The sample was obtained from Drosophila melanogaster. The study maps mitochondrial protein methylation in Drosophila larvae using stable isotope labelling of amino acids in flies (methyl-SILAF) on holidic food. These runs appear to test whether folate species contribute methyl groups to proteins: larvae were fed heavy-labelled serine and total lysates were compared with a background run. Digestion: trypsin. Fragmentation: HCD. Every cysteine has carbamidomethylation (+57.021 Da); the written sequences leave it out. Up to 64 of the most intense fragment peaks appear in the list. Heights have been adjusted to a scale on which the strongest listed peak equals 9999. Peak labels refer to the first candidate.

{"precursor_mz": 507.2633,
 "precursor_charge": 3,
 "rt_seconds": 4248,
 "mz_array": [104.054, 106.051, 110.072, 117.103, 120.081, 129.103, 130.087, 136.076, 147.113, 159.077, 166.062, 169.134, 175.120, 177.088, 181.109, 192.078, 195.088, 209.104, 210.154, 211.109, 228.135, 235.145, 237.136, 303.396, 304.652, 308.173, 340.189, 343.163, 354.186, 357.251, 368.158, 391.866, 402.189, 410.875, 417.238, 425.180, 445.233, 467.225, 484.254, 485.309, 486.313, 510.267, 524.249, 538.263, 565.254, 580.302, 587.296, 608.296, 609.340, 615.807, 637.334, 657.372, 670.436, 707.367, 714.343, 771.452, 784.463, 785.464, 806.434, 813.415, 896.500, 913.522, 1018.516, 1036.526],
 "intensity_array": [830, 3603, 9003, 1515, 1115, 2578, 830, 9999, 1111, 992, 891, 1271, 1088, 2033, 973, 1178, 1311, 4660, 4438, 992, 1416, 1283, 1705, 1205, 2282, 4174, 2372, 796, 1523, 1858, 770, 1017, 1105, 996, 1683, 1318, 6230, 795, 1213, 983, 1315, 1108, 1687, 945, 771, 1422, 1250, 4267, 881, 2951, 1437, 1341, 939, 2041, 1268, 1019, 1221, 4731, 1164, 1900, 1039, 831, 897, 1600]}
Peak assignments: 106.051 [y1+], 177.088 [y2+], 484.254 [y5+], 714.343 [y7+], 813.415 [y8+], 209.104 [b2+], 308.173 [b3+], 445.233 [b4+], 608.296 [b5+], 304.652 [b5++], 707.367 [b6+], 354.186 [b6++], 806.434 [b7+], 1036.526 [b9+], 587.296 [b10++], 615.807 [b11++], 159.077 [y2-H2O+], 1018.516 [b9-H2O+], 181.109 [a2+], 417.238 [a4+], 580.302 [a5+], 195.088 [internal HG], 237.136 [internal HV], 368.158 [internal TEH], 425.180 [internal TEHG], 467.225 [internal VTEH], 110.072 [Imm-H], 136.076 [Imm-Y]
Candidate: AHVHYVVTEHGIAS
Confidence: 99%
Mods: none | Formula: C68H102N20O20 | Monoisotopic mass: 1518.7579 Da | From protein: GM14349p (anon-WO0153538.36, Q9VAC1) | Protein positions: 424-437 | Precursor neutral mass: 1518.768 Da